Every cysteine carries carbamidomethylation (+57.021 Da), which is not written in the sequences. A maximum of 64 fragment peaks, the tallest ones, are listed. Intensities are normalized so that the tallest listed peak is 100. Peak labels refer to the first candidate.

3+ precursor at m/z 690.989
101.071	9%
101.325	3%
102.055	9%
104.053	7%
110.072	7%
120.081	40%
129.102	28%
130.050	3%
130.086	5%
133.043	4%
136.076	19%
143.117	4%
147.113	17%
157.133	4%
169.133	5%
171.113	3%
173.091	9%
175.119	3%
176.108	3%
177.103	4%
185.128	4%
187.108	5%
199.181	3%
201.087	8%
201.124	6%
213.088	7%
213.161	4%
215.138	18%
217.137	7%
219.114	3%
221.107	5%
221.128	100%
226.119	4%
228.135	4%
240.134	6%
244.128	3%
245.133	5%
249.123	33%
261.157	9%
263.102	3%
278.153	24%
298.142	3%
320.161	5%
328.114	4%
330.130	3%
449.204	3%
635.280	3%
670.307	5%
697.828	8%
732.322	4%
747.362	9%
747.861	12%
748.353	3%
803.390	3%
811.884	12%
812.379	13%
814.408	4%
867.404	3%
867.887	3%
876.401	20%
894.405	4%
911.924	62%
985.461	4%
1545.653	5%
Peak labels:
221.128 → a2
911.924 → y17^2
120.081 → Imm-F
249.123 → b2
129.102 → y1-H2O
278.153 → y2
876.401 → y16^2
147.113 → y1
812.379 → y15^2+i
747.861 → y14^2+i
811.884 → y15^2
747.362 → y14^2
102.055 → Imm-E
173.091 → internal-AE-CO
697.828 → y13^2
201.087 → internal-AE
104.053 → Imm-M
320.161 → b3
130.086 → y1-NH3
985.461 → y18^2
449.204 → b4
867.887 → y16-NH3^2
330.130 → internal-AEE
219.114 → internal-FA
867.404 → y16-H2O^2
635.280 → y6
Assignment: TFAEEVNAAFREAANGDMK, very high, 99%
Modifications: none; Calculated mass: 2069.9477 Da; Backbone bonds with an ion: 9 of 18; Protein match: Glyceraldehyde-3-phosphate dehydrogenase (AXG93_4577s1050, A0A176W4W7); Neutral mass: 2069.945 Da; Order not shown by the fragments: N7-A13, A14-D17

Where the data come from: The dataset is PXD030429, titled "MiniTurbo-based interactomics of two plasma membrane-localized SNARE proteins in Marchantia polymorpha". Species sampled: Marchantia polymorpha. Digestion of the proteins employed trypsin. Run on Q Exactive, fragmented with HCD.